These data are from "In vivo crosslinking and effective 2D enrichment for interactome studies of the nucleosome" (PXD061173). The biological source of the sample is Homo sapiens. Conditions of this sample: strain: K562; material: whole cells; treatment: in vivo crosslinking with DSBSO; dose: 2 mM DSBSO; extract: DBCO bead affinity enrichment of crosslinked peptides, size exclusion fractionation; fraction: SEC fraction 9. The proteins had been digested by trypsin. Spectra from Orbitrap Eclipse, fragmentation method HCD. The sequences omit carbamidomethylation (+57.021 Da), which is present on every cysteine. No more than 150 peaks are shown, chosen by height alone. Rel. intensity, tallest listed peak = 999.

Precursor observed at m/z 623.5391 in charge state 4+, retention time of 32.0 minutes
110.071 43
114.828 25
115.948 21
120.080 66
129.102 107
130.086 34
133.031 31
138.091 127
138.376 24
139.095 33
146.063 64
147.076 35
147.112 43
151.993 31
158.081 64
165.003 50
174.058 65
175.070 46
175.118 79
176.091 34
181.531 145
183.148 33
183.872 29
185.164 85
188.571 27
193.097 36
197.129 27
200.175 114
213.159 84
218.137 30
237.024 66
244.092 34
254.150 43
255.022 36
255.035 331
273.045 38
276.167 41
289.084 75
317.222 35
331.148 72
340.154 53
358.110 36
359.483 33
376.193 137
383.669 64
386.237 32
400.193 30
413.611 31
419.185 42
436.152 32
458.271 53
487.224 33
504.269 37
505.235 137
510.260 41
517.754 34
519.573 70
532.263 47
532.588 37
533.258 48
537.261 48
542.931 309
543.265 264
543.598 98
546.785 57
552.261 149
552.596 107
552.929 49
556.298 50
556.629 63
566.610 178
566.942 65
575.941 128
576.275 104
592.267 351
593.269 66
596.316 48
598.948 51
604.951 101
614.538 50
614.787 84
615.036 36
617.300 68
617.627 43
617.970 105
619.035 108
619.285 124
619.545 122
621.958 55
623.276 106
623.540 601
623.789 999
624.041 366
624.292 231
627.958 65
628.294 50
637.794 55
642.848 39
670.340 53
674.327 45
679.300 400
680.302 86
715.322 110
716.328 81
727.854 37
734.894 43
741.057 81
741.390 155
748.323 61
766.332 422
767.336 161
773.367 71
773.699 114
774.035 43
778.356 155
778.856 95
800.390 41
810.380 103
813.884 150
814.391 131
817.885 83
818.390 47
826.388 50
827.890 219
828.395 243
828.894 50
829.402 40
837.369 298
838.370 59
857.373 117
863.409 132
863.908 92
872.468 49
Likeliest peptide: [Acetyl]-MDFQHRPGGKTGSGGVASSSESNR
Conf.: 0.99
Could also be: nothing close
Modifications: acetylation on the N-terminus; Molecular formula: C100H159N35O38S; Mass error: -1.3 ppm; Matched intensity: 57%; Bond coverage: 12 of 23; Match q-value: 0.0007; Source protein: Splicing factor 3A subunit 2 (SF3A2, Q15428); Position in protein: 1-24; Species: Homo sapiens; Precursor neutral mass: 2490.127 Da; Stretches of unproven order: Q4-R6, P7-G15, S22-N23
Fragment matches:
imm. H	110.07
imm. F	120.08
a1	146.06
SS-CO internal	147.08
b1	174.06
SS internal	175.07
y1	175.12
b2	289.08
y6-H2O++	331.15
y6++	340.15
y3	376.19
y7++	383.67
y8++	419.19
b3	436.15
y4-H2O	487.22
y4	505.24
b16+++	552.26
b16+++ isotope	552.60
b16+++ 2nd isotope	552.93
b17+++	575.94
b17+++ isotope	576.28
y5	592.27
y5 isotope	593.27
b18+++	604.95
parent-H2O++++	619.04
parent-NH3++++	619.29
parent++++	623.54
parent++++ isotope	623.79
parent++++ 2nd isotope	624.04
parent++++ 3rd isotope	624.29
y6	679.30
y6 isotope	680.30
y7-H2O	748.32
y7	766.33
y7 isotope	767.34
y23+++	773.37
y23+++ isotope	773.70
y23+++ 2nd isotope	774.04
b15++	778.36
b15++ isotope	778.86
y18++	817.89
y18++ isotope	818.39
b16++	827.89
b16++ isotope	828.40
b16++ 2nd isotope	828.89
b16++ 3rd isotope	829.40
y8	837.37
y8 isotope	838.37
b6	857.37
b17++	863.41
b17++ isotope	863.91